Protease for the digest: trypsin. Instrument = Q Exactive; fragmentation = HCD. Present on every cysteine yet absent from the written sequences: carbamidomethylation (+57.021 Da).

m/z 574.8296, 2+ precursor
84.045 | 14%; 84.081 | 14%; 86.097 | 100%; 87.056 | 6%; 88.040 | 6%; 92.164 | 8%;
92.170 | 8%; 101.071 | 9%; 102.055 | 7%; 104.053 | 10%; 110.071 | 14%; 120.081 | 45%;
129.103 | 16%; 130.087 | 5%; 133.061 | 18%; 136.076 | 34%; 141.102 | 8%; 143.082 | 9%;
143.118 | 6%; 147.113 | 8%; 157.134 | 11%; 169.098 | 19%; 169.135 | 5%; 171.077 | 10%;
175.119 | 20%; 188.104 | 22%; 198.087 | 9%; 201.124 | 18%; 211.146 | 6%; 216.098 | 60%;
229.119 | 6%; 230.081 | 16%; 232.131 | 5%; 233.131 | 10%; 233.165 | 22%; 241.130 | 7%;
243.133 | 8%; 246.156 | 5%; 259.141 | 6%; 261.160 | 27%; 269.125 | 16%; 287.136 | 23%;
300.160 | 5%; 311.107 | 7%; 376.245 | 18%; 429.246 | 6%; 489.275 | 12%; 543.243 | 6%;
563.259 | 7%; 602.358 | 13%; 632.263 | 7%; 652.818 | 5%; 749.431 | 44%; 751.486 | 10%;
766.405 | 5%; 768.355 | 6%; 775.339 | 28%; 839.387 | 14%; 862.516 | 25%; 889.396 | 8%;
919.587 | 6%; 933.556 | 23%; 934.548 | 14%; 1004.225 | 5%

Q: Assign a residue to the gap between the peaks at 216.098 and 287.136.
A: Measured gap 71.038 versus residue mass 71.037: a match to alanine (A).

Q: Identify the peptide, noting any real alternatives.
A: NTAIFINISR
Confidence: confident

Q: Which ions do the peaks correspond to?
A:
86.097  immonium L/I
87.056  a_1
120.081  immonium F
175.119  y_1
188.104  a_2
198.087  b_2-H2O
201.124  int(IS)
216.098  b_2
233.165  int(IF-CO)
259.141  a_3
261.160  int(IF)
269.125  b_3-H2O
287.136  b_3
489.275  y_4
602.358  y_5
749.431  y_6
862.516  y_7
933.556  y_8